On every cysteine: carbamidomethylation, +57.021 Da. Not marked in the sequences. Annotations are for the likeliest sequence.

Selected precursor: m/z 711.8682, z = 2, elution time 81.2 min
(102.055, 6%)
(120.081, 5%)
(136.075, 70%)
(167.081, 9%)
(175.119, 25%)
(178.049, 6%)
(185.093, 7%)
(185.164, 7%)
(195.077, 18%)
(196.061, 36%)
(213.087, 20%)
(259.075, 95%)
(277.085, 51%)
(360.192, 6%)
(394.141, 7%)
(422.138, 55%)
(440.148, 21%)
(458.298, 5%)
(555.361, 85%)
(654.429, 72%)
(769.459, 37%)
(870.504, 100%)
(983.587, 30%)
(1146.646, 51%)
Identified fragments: 870.504 -> y8; 259.075 -> b2-18; 555.361 -> y5; 654.429 -> y6; 136.075 -> Imm-Y; 422.138 -> b3-18; 1146.646 -> y10; 277.085 -> b2; 769.459 -> y7; 983.587 -> y9; 175.119 -> y1; 440.148 -> b3; 213.087 -> b2-64; 102.055 -> a1
Call: EM(ox)YLTDVPGLLR
Conf.: 0.99
Alternative assignments: none in contention
Mods: oxidation on M2
Monoisotopic mass: 1421.7225 Da
Share of listed intensity explained: 87%
Protein match: Bifunctional protein GlmU (glmU, A0AAD3ZY69)
Protein positions: 202-213
Observed mass: 1421.722 Da
Order not shown by the fragments: E1-M2, P8-L11

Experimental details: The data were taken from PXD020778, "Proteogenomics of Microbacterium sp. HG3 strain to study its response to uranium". The sample derives from Microbacterium sp. Experimental condition: strain: HG3. The proteins were cleaved with trypsin. What were the spectra measured on? Q Exactive HF.